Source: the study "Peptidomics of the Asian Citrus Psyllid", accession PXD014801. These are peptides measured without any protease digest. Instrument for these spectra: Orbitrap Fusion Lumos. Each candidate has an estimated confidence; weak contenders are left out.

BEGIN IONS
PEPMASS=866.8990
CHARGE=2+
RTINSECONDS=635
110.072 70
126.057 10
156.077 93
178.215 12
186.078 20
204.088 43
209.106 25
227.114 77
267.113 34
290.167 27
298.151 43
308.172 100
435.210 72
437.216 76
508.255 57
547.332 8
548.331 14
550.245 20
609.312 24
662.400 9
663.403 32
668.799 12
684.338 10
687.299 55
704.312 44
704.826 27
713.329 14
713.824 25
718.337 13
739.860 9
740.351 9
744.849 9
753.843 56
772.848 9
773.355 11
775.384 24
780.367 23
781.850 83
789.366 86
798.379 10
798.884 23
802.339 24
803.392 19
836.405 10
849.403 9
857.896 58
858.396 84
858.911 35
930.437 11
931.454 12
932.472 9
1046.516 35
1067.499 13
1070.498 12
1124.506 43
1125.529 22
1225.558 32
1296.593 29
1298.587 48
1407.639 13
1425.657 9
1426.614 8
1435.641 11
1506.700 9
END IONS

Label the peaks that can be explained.
| m/z | ion |
|---|---|
| 156.077 | y1 |
| 227.114 | y2 |
| 298.151 | y3 |
| 435.210 | y4 |
| 550.245 | y5 |
| 687.299 | y6 |
| 802.339 | y7 |
| 930.437 | y8 |
| 1067.499 | y9 |
| 1124.506 | y10 |
| 1225.558 | y11 |
| 1296.593 | y12 |
| 1425.657 | y13 |
| 713.329 | y13^2 |
| 781.850 | y14^2 |
| 308.172 | b3 |
| 437.216 | b4 |
| 508.255 | b5 |
| 609.312 | b6 |
| 803.392 | b8 |
| 1046.516 | b10 |
| 1298.587 | b12 |
| 1435.641 | b13 |
| 718.337 | b13^2 |
| 1506.700 | b14 |
| 753.843 | b14^2 |
| 789.366 | b15^2 |
| 209.106 | y2-18 |
| 1407.639 | y13-18 |
| 704.312 | y13-18^2 |
| 772.848 | y14-18^2 |
| 290.167 | b3-18 |
| 744.849 | b14-18^2 |
| 780.367 | b15-18^2 |
| 775.384 | a8 |
| 857.896 | precursor-18^2 |
| 858.396 | precursor-17^2 |
| 110.072 | imm(H) |
| 773.355 | y14-18^2 13C |

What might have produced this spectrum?
AVHEATGHKDHDHAAH, almost certain, 99%

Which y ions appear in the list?
y1, y2, y3, y4, y5, y6, y7, y8, y9, y10, y11, y12, y13 and y14.

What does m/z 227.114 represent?
For m/z 227.114, the assignment is y2: the last 2 residues (AH), charge 1+.

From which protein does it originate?
Uncharacterized protein LOC108253232 (LOC108253232, A0A3Q0JB07), residues 188 to 203; it is shared, with other genes numbering 1.

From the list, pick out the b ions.
b3, b4, b5, b6, b8, b10, b12, b13, b14 and b15.